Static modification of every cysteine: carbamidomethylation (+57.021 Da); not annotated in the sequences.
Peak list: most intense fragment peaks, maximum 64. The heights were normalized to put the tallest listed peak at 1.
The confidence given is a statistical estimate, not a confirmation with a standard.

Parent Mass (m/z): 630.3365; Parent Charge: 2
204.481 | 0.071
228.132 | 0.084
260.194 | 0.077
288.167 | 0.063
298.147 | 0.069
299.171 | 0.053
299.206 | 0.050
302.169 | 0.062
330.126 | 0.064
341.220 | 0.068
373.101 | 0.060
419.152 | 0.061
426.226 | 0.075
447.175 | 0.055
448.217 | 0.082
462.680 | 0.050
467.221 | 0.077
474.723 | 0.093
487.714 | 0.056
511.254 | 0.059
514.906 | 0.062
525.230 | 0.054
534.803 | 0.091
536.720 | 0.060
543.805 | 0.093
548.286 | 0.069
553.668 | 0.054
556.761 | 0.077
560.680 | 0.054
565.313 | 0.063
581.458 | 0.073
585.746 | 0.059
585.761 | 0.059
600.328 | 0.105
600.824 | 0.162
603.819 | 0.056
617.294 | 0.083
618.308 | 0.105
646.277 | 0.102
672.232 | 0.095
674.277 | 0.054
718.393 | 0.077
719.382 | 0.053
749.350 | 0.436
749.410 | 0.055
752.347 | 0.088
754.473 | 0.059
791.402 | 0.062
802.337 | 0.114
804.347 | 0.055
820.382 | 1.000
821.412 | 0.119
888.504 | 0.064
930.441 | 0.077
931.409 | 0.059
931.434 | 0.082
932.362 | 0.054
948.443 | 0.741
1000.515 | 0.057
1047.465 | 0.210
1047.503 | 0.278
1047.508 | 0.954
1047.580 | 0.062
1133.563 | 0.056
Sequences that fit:
  LVVQADQMDLK, very high, 99%
Monoisotopic mass: 1258.6591 Da; Share of listed intensity explained: 47%; Backbone bonds with an ion: 5 of 10; Protein: D-cysteine desulfhydrase (CCNA_02112, A0A0H3CB47); Species: Caulobacter vibrioides; Peptide ends: one end was not made by the enzyme; Residues whose order the peaks leave open: L1-V2, D6-D9, L10-K11
Identified fragments: 260.194: y2, 749.350: y6, 820.382: y7, 948.443: y8, 474.723: y8²⁺, 1047.508: y9, 617.294: y5-NH3, 930.441: y8-H2O, 931.409: y8-NH3, 228.132: internal VQ, 299.171: internal VQA

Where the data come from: Species: Caulobacter vibrioides NA1000. Conditions of this sample: strain: NA1000; medium: PYE. Proteolysis was carried out with trypsin. The mass spectrometer was timsTOF Pro.